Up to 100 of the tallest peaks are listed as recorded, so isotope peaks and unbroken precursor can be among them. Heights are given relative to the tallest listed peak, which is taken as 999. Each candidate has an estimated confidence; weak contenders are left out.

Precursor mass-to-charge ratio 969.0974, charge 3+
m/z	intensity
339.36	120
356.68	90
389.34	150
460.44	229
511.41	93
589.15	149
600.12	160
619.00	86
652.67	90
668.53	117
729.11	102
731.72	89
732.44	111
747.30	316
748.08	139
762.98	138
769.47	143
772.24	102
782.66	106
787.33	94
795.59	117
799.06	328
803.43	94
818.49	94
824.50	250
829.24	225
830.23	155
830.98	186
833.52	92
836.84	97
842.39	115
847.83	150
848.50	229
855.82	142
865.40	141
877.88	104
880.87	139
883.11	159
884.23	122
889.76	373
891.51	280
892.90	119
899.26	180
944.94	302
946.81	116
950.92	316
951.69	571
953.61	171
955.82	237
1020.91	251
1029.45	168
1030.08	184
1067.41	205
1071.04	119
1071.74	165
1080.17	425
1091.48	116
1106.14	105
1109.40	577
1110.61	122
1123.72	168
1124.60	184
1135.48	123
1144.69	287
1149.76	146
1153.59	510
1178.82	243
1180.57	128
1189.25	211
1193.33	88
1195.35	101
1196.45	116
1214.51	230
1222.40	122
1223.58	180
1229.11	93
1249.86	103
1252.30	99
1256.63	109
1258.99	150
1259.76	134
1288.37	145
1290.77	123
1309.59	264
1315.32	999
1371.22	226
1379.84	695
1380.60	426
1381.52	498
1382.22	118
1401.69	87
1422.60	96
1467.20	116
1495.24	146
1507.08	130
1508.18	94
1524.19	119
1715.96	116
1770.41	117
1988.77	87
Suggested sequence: EAEAQAFTEM(+15.99)AGENTSLEDEFEALEK
ID confidence: 99%
Also possible: n/a
PTMs: oxidation on M10
Monoisotopic mass: 2904.2495 Da
Precursor error: +7.2 ppm
Share of listed intensity explained: 40%
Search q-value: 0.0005
Taxon: Acetobacterium wieringae
Observed mass: 2904.270 Da
Order taken from the database: E1-Q5, E9-M10, G12-E13, N14-T15, E18-D19, E20-F21, E25-K26
Ion assignments: 389.34 y3 | 589.15 y5 | 747.30 b7 | 762.98 y13++ | 799.06 b15++ | 833.52 b16-H2O++ | 842.39 b16++ | 855.82 y15++ | 865.40 y7 | 889.76 b17-H2O++ | 891.51 y16++ | 1029.45 y18++ | 1071.04 y19-H2O++ | 1080.17 y19++ | 1091.48 y9-H2O | 1109.40 y9 | 1153.59 y20++ | 1189.25 y21++ | 1214.51 b22-H2O++ | 1223.58 b22++ | 1258.99 b23++ | 1309.59 y11 | 1315.32 b24++ | 1371.22 b25-H2O++ | 1379.84 b25++ or y25-H2O++ | 1381.52 b13

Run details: The study covers Acetobacterium wieringae and Anaerotignum neopropionicum DSM 3847. Sample details: strain: Acetobacterium wieringae strain JM + Anaerotignum neopropionicum DSM 3847; material: cell pellet; treatment: carbon monoxide with 20 mM acetate; medium: basal medium with 1 mM formate, 0.1 g/L yeast extract, 20 mM acetate, CO/N2/CO2 (50:30:20) headspace; time: day 15; extract: SDS lysate, in-gel trypsin digest; fraction: gel slice 3. Proteins were subjected to digestion with trypsin. Acquisition details: instrument LTQ Orbitrap, fragmentation CID. Fragment tolerance: 0.5 m/z.